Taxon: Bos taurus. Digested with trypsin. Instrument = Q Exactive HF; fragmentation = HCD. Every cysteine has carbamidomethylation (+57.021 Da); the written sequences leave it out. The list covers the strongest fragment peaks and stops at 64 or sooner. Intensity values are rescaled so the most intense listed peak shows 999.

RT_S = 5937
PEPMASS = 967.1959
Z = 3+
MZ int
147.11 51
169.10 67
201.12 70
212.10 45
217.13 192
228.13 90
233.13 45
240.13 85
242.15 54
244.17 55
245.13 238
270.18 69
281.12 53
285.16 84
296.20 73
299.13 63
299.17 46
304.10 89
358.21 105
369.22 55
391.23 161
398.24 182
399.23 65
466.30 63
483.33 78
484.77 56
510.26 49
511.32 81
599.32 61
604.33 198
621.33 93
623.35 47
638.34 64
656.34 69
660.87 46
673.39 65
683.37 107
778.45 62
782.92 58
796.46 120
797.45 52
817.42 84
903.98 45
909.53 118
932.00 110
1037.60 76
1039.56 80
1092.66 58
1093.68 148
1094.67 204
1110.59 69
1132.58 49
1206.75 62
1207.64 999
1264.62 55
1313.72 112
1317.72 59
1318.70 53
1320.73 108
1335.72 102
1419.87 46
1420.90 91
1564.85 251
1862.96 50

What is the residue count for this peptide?
Peptide length = 28 residues.

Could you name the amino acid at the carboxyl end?
Lysine (K)

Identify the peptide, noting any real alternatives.
LGVQLGDLLQGPGSPFLPAAPHLTEPFK (confidence 0.99)

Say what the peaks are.
147.11 -> y1+; 169.10 -> PA internal; 212.10 -> GPG internal; 217.13 -> PF-CO internal; 228.13 -> VQ internal; 240.13 -> PAA internal; 242.15 -> QL internal; 245.13 -> PF internal; 270.18 -> b3+; 285.16 -> GVQ internal; 299.13 -> GPGS internal; 299.17 -> QLG internal; 358.21 -> PFL internal; 391.23 -> y3+; 398.24 -> b4+; 483.33 -> a5+; 484.77 -> y8++; 511.32 -> b5+; 599.32 -> PGSPFL internal; 604.33 -> y11++; 621.33 -> y5+; 660.87 -> y12++; 683.37 -> b7+; 778.45 -> b8-H2O+; 782.92 -> y14++; 796.46 -> b8+; 909.53 -> b9+; 932.00 -> y18++; 1037.60 -> b10+; 1039.56 -> y9+; 1110.59 -> y10+; 1207.64 -> y11+; 1317.72 -> b14-H2O+; 1318.70 -> b14-NH3+; 1320.73 -> y12+; 1335.72 -> b14+; 1564.85 -> y14+; 1862.96 -> y18+

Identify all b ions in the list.
b3, b4, b5, b7, b8, b9, b10 and b14.